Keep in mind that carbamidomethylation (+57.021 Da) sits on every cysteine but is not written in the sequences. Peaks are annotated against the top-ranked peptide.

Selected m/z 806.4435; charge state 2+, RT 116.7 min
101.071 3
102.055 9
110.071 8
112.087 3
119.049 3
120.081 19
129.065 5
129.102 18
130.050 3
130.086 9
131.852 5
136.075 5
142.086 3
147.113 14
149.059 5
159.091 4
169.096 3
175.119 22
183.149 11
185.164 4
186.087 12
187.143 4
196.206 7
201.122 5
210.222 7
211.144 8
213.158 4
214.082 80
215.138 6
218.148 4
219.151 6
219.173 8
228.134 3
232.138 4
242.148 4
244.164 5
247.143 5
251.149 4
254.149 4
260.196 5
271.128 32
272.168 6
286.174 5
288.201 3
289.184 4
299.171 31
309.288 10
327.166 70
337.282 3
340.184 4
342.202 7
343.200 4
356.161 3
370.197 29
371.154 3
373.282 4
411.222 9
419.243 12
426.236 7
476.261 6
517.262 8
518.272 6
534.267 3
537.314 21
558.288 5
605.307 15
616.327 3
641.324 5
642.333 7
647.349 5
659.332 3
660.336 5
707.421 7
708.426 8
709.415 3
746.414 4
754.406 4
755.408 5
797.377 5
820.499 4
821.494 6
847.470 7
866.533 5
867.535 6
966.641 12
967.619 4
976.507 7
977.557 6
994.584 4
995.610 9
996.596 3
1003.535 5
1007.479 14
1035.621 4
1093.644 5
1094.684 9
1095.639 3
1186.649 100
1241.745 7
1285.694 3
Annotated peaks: 175.119 (y1 +R), 288.201 (y2 +L), 419.243 (y3 +M), 534.267 (y4 +D), 647.349 (y5 +L), 746.414 (y6 +V), 847.470 (y7 +T), 976.507 (y8 +E), 1186.649 (y10 +PL), 1285.694 (y11 +V), 214.082 (b2 +[Formyl]-GQ), 327.166 (b3 +L), 426.236 (b4 +V), 755.408 (y13-NH3^2), 186.087 (a2), 299.171 (a3), 340.184 (int PLE), 101.071 (Q immonium), 102.055 (E immonium), 112.087 (R-NH3 immonium)
Possible peptides:
- [Formyl]-GQLVPLETVLDMLR (0.90)
Monoisotopic mass: 1610.8702 Da
Matched intensity: 42%
Bond coverage: 11 of 13
Stretches of unproven order: G1-Q2, P5-L6

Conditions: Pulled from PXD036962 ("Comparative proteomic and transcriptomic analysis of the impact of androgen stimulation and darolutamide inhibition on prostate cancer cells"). Organism of origin: Homo sapiens. Conditions of this sample: strain: VCaP; material: prostate cancer cell line. Proteolysis was carried out with trypsin. Fragment spectra were generated by HCD and measured on Q Exactive Plus.